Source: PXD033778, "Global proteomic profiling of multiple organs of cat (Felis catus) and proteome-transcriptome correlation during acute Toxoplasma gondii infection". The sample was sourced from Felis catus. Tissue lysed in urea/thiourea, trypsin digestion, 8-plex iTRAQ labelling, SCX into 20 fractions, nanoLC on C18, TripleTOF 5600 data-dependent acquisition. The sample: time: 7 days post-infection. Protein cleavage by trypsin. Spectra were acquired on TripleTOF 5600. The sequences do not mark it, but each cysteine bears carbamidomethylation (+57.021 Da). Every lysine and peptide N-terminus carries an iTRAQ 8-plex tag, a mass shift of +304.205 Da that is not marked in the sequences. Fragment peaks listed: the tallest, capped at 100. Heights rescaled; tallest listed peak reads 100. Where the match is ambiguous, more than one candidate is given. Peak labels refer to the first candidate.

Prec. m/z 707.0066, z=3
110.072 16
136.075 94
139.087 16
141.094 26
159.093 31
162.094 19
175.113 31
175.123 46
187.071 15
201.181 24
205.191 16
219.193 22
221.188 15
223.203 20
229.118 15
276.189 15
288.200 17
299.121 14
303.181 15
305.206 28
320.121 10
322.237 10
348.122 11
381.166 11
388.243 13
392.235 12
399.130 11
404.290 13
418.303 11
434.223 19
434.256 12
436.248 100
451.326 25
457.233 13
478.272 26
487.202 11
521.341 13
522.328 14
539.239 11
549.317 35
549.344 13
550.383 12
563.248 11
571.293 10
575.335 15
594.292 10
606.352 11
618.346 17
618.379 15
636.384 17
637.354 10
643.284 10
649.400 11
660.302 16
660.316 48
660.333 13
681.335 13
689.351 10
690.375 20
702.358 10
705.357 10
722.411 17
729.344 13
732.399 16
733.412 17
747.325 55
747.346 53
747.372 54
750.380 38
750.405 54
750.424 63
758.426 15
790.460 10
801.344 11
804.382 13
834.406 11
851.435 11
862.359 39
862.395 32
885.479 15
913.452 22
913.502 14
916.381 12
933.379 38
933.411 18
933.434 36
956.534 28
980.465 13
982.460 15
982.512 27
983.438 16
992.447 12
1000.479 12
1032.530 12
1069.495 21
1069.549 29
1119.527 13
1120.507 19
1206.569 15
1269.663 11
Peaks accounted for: 303.181 [y2], 434.223 [y3], 660.316 [y5], 747.346 [y6], 862.359 [y7], 933.411 [y8], 1119.527 [y10], 436.248 [b1], 549.344 [b2], 750.405 [b4], 643.284 [y5-NH3], 729.344 [y6-H2O], 916.381 [y8-NH3], 618.346 [b3-H2O], 732.399 [b4-H2O], 982.512 [b6-H2O], 1069.549 [b7-H2O], 521.341 [a2], 136.075 [imm Y]
Proposed sequence: MLSNYSSVADSPEMQR
Probability: 99%
Alternatives: none
Molecular formula: C81[13C]7H143N24[15N]O31S2 | Monoisotopic mass: 2118.0028 Da | Precursor mass error: -2.3 ppm | Matched intensity: 29% | Source protein: SH3 domain-containing protein (NEBL, A0ABI7Y4Q7) | Location: 565-580 | Species: Felis catus | Observed mass: 2117.998 Da